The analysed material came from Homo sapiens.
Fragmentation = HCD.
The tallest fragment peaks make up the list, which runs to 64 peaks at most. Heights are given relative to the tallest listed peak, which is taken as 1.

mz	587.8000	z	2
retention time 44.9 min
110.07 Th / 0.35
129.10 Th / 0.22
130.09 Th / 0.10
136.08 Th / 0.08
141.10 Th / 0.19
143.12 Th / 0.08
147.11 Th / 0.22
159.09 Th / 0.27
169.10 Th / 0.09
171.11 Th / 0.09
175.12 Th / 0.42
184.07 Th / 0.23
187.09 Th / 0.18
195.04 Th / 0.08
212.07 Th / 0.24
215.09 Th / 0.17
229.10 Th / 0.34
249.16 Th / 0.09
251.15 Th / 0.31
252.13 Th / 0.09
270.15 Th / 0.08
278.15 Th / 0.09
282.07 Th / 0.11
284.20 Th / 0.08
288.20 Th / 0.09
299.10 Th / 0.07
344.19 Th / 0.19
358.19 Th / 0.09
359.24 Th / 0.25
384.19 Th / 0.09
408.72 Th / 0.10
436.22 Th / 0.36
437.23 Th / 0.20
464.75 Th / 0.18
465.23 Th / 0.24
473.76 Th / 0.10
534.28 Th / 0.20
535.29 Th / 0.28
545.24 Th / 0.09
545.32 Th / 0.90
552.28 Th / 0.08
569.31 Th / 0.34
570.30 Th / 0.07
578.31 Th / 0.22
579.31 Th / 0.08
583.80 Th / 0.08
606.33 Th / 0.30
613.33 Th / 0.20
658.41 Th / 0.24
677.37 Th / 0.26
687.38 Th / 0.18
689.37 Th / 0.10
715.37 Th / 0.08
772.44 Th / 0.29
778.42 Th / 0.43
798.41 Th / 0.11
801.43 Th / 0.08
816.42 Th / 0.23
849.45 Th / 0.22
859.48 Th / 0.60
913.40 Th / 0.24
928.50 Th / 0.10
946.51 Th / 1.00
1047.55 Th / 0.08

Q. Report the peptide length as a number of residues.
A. 10 residues.

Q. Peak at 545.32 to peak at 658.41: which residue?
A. Here the gap is 113.09, a match for leucine or isoleucine (L/I) with its residue mass of 113.08.

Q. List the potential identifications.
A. NNSSNIWALR (confidence 0.90)

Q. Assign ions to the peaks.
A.
175.12	y1
288.20	y2
359.24	y3
545.32	y4
658.41	y5
772.44	y6
859.48	y7
946.51	y8
473.76	y8^2
229.10	b2
928.50	y8-H2O
464.75	y8-H2O^2
212.07	b2-NH3
299.10	b3-NH3